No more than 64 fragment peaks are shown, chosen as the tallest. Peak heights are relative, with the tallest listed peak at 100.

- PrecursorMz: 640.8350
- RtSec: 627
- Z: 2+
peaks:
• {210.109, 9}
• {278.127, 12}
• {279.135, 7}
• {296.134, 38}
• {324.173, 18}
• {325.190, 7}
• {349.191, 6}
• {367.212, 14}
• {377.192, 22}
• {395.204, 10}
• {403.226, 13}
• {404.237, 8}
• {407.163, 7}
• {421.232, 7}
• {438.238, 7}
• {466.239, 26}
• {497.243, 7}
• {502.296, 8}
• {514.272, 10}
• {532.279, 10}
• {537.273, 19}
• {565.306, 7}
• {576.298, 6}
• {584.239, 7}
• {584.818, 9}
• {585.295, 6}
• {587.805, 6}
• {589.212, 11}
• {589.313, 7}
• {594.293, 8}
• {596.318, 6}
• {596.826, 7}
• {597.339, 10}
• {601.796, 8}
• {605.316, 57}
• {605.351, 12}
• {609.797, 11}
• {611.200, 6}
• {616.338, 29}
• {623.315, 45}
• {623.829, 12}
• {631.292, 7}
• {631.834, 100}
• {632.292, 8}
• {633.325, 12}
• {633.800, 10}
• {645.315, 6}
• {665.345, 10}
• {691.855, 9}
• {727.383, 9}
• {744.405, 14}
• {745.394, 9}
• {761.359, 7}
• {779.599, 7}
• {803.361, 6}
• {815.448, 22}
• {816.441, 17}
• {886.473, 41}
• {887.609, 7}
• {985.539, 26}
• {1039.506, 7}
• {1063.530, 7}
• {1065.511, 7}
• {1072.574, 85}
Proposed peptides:
* AHSVAAQGGVNAAK, 0.99
Calculated mass: 1279.6633 Da | Intensity explained: 60% | Measured neutral mass: 1279.655 Da | Order not shown by the fragments: N11-A12, A13-K14
Fragment ions:
403.226 y4
502.296 y5
616.338 y7
744.405 y8
815.448 y9
886.473 y10
985.539 y11
1072.574 y12
605.316 y13(2+)
296.134 b3
395.204 b4
466.239 b5
537.273 b6
665.345 b7
1063.530 b12
727.383 y8-NH3
596.318 y13-H2O(2+)
278.127 b3-H2O
377.192 b4-H2O
324.173 b7-H2O(2+)
761.359 b9-H2O
631.834 prec-H2O(2+)

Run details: Biological source: Flavobacterium sp. F52. Sample conditions: strain: DSM2064 (UW101); material: whole cells; medium: minimal A medium with xyloglucan. Digestion was done with trypsin. Recorded on Orbitrap Fusion.